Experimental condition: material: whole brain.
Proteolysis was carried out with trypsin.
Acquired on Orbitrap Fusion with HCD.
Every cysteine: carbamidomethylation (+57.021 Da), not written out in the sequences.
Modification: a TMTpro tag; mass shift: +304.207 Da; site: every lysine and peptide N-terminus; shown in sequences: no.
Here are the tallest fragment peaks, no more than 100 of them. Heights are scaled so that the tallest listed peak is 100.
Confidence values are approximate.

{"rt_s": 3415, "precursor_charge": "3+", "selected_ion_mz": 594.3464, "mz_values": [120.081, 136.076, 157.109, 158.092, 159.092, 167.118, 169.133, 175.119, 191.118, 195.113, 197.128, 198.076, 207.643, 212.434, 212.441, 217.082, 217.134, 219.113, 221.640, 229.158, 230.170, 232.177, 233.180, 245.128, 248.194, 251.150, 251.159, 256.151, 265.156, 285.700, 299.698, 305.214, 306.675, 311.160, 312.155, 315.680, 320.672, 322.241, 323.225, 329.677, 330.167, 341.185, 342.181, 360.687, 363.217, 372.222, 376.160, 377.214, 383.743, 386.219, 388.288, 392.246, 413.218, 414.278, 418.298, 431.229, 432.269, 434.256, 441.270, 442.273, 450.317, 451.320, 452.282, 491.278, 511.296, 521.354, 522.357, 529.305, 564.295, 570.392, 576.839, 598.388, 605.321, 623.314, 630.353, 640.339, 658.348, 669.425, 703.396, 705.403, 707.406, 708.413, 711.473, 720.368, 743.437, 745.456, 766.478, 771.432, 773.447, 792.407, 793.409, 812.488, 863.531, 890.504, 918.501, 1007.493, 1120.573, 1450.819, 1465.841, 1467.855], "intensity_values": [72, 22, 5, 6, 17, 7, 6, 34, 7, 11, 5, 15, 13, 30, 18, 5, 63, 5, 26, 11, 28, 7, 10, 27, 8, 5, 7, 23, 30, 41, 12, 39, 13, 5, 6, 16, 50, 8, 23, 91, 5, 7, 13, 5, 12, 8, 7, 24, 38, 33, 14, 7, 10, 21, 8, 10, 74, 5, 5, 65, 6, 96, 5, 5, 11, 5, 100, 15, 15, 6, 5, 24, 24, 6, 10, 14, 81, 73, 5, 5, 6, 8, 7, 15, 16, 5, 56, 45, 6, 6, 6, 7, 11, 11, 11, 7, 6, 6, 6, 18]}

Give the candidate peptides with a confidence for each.
HSELFPPFAK
Estimated probability: 99%
Also possible: n/a

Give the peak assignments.
| m/z | ion |
|---|---|
| 120.081 | Imm-F |
| 167.118 | internal PP-CO |
| 191.118 | internal FA-CO |
| 195.113 | internal PP |
| 217.082 | internal SE |
| 217.134 | internal FP-CO |
| 219.113 | internal FA |
| 221.640 | b1^2 |
| 245.128 | internal FP |
| 256.151 | b2-H2O^2 |
| 265.156 | b2^2 |
| 305.214 | cleaved tag |
| 312.155 | internal SEL-H2O |
| 320.672 | b3-H2O^2 |
| 329.677 | b3^2 |
| 330.167 | internal SEL |
| 342.181 | internal FPP |
| 377.214 | b4-H2O^2 |
| 383.743 | y4^2 |
| 386.219 | b4^2 |
| 413.218 | internal PPFA |
| 414.278 | a1 |
| 432.269 | y5^2 |
| 442.273 | b1 |
| 451.320 | y1 |
| 511.296 | b2-H2O |
| 522.357 | y2 |
| 529.305 | b2 |
| 640.339 | b3-H2O |
| 658.348 | b3 |
| 669.425 | y3 |
| 743.437 | a4 |
| 766.478 | y4 |
| 771.432 | b4 |
| 863.531 | y5 |
| 890.504 | a5 |
| 918.501 | b5 |

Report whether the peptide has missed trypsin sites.
Zero missed sites.

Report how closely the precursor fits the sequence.
Calculated m/z 594.3462 implies an error of +0.3 ppm.

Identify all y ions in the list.
y1, y2, y3, y4 and y5.

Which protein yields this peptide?
Ribosomal protein S6 kinase delta-1 (Rps6kc1, A0A0G2KB60), residues 74 to 83.